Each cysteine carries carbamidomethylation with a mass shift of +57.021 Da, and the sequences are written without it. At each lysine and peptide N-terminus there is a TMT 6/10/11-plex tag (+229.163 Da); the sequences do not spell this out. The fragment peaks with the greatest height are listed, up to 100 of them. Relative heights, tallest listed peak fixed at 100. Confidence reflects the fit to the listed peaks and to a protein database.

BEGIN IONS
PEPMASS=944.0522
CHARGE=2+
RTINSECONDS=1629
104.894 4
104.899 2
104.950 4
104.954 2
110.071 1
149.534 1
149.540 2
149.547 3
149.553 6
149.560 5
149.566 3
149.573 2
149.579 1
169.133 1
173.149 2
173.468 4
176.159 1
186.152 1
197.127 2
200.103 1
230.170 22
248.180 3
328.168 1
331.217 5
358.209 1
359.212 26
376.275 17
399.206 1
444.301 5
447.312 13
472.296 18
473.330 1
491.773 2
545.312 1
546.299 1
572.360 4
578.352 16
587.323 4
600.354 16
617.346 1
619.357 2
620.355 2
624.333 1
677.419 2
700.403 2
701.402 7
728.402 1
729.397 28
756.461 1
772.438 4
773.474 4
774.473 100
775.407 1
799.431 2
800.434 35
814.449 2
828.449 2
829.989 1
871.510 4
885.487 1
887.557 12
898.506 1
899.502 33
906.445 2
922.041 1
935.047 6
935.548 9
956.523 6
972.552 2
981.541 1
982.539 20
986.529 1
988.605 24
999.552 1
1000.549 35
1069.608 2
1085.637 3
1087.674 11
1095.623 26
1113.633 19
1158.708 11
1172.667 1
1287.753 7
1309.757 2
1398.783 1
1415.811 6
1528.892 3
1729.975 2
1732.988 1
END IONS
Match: EIQEAVTIPVMAK, probability 99%
PTMs: only the fixed ones | Elemental formula: C79[13C]8H149N17[15N]2O24S | Calculated mass: 1886.0953 Da | Error: -2.9 ppm | Bonds covered: 12 of 12 | Organism: Chaetomium thermophilum
Annotated peaks: y1 = 376.275 | y2 = 447.312 | y3 = 578.352 | y4 = 677.419 | y5 = 774.473 | y6 = 887.557 | y7 = 988.605 | y8 = 1087.674 | y9 = 1158.708 | y10 = 1287.753 | y11 = 1415.811 | y12 = 1528.892 | b1 = 359.212 | b2 = 472.296 | b3 = 600.354 | b4 = 729.397 | b5 = 800.434 | b6 = 899.502 | b7 = 1000.549 | b8 = 1113.633 | b10 = 1309.757 | y11-NH3 = 1398.783 | b7-H2O = 982.539 | b8-H2O = 1095.623 | a1 = 331.217 | a2 = 444.301 | a3 = 572.360 | a4 = 701.402 | a5 = 772.438 | a6 = 871.510 | a7 = 972.552 | a8 = 1085.637 | precursor-H2O(2+) = 935.047 | precursor-NH3(2+) = 935.548 | internal PV-CO = 169.133 | internal PV = 197.127 | internal PVM = 328.168 | internal PVMA = 399.206 | cleaved tag = 230.170

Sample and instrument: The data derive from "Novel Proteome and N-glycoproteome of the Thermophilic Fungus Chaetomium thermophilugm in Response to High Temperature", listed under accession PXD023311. Sample source (organism): Thermochaetoides thermophila. Experimental condition: strain: CGMCC 3.17990; material: mycelium; medium: CCM medium; time: 3 days growth; temperature: 30, 50 and 55 °C mixed in one TMT set; fraction: 5. Proteins were subjected to digestion with trypsin. The peptide ions were fragmented by HCD; the mass spectrometer was Q Exactive Plus.